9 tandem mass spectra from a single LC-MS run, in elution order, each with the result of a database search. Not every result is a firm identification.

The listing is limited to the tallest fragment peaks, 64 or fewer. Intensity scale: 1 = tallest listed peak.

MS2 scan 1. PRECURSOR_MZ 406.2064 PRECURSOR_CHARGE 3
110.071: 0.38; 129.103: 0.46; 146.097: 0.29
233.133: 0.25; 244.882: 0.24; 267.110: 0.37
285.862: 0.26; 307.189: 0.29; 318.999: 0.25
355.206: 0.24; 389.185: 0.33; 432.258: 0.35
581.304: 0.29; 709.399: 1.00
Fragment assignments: none
Possible sequences: none found
Observed mass: 1215.597 Da

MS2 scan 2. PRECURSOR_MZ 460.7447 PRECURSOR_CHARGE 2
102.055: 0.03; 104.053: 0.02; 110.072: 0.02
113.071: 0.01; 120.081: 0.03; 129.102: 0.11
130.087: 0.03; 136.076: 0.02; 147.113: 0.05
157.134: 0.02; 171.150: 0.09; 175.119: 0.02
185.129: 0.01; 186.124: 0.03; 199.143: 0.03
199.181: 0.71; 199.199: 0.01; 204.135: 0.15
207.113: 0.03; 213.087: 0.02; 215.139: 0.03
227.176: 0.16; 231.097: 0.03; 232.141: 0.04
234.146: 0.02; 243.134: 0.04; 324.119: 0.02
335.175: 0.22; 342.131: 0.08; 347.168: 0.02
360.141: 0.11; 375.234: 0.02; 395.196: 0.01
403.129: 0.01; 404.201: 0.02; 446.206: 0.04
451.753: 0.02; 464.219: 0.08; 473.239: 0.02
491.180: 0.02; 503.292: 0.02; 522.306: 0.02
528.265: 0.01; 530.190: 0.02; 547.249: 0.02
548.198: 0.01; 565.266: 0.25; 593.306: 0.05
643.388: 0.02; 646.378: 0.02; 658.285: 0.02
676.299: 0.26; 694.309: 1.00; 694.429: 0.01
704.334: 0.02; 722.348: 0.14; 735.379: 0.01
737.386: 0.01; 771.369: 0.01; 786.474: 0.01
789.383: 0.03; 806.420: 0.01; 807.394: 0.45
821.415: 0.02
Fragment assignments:
ion	m/z
y1	175.119
y2	232.141
y3	347.168
y5	593.306
y6	722.348
y7	821.415
b2	199.143
y6-H2O	704.334
a2	171.150
Imm-E	102.055
Imm-F	120.081
Possible sequences:
1. VVEFVDGR	85%
Modified residues: none; Matched intensity: 10%; Backbone bonds with an ion: 6 of 7; Observed mass: 919.475 Da; Residues the ladder does not order: F4-V5

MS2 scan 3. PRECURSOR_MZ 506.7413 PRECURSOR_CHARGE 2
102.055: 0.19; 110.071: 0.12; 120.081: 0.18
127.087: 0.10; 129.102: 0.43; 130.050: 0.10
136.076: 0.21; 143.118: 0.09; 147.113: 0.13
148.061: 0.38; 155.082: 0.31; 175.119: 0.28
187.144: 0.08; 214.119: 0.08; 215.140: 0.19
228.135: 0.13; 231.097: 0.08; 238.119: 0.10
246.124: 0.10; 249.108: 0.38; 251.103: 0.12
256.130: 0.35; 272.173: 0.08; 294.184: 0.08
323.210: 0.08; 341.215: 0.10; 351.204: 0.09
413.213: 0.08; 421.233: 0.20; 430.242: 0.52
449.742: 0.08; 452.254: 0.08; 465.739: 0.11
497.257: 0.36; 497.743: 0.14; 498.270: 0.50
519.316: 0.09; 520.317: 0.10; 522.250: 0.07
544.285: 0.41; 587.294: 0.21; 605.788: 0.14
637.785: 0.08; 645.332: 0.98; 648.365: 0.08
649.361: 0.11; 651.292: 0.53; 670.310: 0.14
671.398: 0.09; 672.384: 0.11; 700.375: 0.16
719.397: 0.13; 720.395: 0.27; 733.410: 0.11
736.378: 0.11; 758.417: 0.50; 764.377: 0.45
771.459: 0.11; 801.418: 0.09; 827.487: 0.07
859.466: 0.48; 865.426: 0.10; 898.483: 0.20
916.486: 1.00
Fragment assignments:
ion	m/z
y1	148.061
y2	249.108
b4	522.250
b5	651.292
b6	764.377
b7	865.426
y1-H2O	130.050
y2-H2O	231.097
b5-CH4SO	587.294
b6-CH4SO	700.375
a6	736.378
Imm-E	102.055
Imm-F	120.081
Possible sequences:
1. ARM(+15.99)FELTE	55%
Observed mass: 1011.468 Da

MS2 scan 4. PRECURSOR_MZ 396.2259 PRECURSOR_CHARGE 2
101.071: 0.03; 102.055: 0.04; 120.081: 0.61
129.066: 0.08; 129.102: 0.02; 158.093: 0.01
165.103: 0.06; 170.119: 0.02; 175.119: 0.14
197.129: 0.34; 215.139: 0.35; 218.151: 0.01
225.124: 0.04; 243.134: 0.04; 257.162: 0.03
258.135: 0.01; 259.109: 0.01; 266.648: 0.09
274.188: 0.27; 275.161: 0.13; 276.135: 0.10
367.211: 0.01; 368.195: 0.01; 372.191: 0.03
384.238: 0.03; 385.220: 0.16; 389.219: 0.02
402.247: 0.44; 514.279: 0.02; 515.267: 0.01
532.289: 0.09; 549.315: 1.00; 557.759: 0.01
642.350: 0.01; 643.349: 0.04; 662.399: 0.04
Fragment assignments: none
Possible sequences: unidentified
Observed mass: 790.437 Da

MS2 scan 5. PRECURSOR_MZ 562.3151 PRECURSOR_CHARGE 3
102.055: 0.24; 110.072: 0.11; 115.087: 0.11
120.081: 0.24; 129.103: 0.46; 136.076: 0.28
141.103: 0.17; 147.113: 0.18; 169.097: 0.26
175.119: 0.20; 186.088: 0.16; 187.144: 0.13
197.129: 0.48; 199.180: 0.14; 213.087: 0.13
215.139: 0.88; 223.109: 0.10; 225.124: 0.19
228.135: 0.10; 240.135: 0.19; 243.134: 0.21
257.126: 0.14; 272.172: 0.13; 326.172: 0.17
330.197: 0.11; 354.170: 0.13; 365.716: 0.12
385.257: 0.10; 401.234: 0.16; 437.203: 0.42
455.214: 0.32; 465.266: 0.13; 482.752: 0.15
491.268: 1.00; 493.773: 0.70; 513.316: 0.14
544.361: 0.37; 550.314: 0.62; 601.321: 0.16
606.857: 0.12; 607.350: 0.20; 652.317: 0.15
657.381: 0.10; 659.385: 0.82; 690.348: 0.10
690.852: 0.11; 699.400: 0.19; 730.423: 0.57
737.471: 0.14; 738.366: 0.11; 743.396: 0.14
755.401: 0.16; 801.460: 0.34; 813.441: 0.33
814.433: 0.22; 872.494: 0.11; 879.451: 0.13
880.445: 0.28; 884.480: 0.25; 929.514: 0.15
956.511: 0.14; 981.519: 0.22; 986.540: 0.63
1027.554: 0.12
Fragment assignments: none
Possible sequences: no reliable match
Observed mass: 1683.923 Da

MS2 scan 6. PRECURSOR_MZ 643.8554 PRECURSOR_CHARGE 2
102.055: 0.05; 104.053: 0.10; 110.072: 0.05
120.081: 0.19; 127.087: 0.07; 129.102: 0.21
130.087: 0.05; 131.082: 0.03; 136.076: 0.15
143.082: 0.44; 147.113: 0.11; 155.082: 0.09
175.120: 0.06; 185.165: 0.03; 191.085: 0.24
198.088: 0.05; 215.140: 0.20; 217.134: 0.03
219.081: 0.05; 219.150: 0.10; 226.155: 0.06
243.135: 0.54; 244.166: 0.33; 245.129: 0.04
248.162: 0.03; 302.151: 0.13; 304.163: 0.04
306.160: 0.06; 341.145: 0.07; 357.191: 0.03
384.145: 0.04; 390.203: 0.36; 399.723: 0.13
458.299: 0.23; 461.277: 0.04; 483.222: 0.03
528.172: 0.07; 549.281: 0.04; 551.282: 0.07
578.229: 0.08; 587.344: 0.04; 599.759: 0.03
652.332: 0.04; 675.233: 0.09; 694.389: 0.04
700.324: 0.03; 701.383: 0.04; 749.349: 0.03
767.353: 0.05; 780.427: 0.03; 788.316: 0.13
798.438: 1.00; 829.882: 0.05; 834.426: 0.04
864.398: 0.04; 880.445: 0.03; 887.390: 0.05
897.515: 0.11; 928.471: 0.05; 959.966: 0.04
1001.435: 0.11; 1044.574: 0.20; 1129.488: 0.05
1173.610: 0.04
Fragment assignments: none
Possible sequences: unidentified
Observed mass: 1285.696 Da

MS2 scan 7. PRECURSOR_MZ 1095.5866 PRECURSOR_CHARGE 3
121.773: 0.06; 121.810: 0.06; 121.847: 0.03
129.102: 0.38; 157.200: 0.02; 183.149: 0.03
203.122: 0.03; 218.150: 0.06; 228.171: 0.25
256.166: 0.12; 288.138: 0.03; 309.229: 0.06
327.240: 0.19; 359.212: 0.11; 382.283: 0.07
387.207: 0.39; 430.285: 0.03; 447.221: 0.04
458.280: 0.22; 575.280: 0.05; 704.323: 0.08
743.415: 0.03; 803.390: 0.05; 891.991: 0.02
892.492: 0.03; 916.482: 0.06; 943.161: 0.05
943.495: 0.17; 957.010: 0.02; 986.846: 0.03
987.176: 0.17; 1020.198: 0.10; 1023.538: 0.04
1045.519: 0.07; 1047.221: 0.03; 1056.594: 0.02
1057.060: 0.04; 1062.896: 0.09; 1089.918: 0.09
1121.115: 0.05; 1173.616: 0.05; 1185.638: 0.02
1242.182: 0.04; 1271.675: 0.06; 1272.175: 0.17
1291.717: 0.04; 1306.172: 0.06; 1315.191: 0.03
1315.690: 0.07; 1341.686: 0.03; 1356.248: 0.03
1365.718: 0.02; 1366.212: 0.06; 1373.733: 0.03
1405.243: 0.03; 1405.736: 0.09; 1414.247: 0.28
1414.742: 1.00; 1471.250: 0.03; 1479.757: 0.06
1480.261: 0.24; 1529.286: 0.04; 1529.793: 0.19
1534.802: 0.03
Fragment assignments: none
Possible sequences: not identified
Observed mass: 3283.738 Da

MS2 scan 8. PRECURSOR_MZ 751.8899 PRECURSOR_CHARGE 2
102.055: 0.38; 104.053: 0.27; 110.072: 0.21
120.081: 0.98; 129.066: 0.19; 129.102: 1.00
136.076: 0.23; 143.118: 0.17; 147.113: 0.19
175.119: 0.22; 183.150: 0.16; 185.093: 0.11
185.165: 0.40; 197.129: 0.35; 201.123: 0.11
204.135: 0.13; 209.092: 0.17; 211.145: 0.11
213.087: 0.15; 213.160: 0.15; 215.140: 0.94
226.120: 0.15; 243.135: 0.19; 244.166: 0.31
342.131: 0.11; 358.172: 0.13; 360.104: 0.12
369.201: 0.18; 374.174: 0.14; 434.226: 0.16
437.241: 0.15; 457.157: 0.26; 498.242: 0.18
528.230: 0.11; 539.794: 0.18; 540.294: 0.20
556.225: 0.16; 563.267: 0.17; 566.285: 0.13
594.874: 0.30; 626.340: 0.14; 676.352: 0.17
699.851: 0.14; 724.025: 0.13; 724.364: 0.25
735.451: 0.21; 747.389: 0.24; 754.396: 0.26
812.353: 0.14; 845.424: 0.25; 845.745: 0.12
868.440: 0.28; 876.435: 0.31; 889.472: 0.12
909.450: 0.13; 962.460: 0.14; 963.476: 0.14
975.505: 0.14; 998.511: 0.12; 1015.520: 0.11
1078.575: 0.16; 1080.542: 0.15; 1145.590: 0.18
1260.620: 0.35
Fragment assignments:
ion	m/z
y1	147.113
y8	998.511
y9	1145.590
y10	1260.620
b3	358.172
y1-H2O	129.102
b2-NH3	226.120
Imm-E	102.055
Imm-F	120.081
Imm-Y	136.076
Possible sequences:
1. NKDFDEFLAYLK	60%
Observed mass: 1501.765 Da
Likely interfering peptide: VLEESLKELDDKKMEELVEALETEGK (4+, m/z 751.89): y2 204.135, b2 213.160, y4 434.226, y5 563.267, y6 676.352, y7 747.389, y8 876.435, y9 975.505

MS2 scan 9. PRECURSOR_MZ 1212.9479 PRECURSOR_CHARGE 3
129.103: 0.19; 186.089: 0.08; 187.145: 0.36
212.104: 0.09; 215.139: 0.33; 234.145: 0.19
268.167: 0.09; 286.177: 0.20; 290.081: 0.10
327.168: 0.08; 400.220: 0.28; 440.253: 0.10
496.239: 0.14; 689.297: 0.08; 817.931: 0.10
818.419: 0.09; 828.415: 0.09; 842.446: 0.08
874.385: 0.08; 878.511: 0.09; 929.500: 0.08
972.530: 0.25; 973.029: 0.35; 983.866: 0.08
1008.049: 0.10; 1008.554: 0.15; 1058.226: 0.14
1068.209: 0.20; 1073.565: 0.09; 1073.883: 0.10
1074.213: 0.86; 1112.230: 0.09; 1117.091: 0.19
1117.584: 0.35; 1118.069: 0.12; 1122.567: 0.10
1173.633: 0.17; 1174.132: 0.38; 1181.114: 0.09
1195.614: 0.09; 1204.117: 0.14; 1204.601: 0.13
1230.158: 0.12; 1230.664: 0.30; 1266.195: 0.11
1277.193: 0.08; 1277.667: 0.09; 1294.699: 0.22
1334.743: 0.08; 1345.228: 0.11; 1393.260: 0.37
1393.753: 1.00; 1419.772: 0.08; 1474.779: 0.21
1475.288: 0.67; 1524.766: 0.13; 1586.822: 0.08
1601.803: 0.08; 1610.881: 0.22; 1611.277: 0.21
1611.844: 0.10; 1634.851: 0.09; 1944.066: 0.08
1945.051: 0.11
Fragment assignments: none
Possible sequences: none found
Observed mass: 3635.822 Da

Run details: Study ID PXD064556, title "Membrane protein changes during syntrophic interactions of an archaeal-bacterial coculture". The study covers Nitratidesulfovibrio vulgaris str. Hildenborough and Methanococcus maripaludis S2. Stationary-phase cells pelleted, washed, sonicated in Tris; 100 µg protein reduced, alkylated and trypsin-digested by protein aggregation capture; peptides analysed by EASY nanoLC1000 with Orbitrap Exploris 480 MS/MS, label-free. Sample details: treatment: monoculture; material: whole cells; medium: CCMA medium, anaerobic, 37 °C; time: stationary phase. The protease here was trypsin. Instrument = Orbitrap Exploris 480; fragmentation = HCD.